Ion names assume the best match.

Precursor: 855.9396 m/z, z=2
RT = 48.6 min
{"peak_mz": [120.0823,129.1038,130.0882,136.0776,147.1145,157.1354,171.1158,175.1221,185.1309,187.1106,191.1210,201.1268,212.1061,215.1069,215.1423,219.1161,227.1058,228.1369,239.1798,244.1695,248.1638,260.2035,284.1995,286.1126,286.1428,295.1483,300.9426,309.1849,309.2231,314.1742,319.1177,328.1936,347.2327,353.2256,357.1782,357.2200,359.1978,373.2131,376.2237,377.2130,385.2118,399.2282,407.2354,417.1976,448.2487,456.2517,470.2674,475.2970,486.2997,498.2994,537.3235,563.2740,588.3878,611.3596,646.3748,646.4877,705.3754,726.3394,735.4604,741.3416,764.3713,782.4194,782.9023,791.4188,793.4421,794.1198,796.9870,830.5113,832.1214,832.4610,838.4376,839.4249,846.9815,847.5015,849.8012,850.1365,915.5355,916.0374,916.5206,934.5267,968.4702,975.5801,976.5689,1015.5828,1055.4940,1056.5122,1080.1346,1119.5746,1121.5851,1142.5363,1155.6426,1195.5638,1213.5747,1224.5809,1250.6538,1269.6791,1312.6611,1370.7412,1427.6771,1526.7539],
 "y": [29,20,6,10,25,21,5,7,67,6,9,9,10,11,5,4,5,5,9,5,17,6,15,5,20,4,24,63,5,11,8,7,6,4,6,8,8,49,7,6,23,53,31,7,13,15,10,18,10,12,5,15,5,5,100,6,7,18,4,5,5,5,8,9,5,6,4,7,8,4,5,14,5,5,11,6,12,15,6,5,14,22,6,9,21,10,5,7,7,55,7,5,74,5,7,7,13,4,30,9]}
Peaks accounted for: 147.1145 is y1 +K, 248.1638 is y2 +T, 448.2487 is y4 +AE, 563.2740 is y5 +D, 726.3394 is y6 +Y, 839.4249 is y7 +L, 968.4702 is y8 +E, 1055.4940 is y9 +S, 1142.5363 is y10 +S, 1213.5747 is y11 +A, 1427.6771 is y13 +DV, 1526.7539 is y14 +V, 185.1309 is b2 +IA, 284.1995 is b3 +V, 399.2282 is b4 +D, 498.2994 is b5 +V, 129.1038 is y1-H2O, 130.0882 is y1-NH3, 359.1978 is y3-H2O, 1195.5638 is y11-H2O, 157.1354 is a2, 286.1428 is int AVD, 314.1742 is int VDV, 385.2118 is int AVDV, 136.0776 is Y immonium
Plausible peptides:
1) IAVDVASSELYDAETK, probability 99%
Monoisotopic mass: 1709.8360 Da
Mass error: +16.8 ppm
Explained intensity: 42%
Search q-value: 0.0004
Measured neutral mass: 1709.865 Da
Order taken from the database: I1-A2, A13-E14

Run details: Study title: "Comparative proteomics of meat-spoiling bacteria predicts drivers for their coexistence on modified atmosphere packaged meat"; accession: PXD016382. Conditions of this sample: material: bacterial cells; medium: meat simulation medium; time: exponential growth phase. Protein digestion was performed with trypsin. The measurements used Q Exactive HF-X as the mass spectrometer and HCD for fragmentation.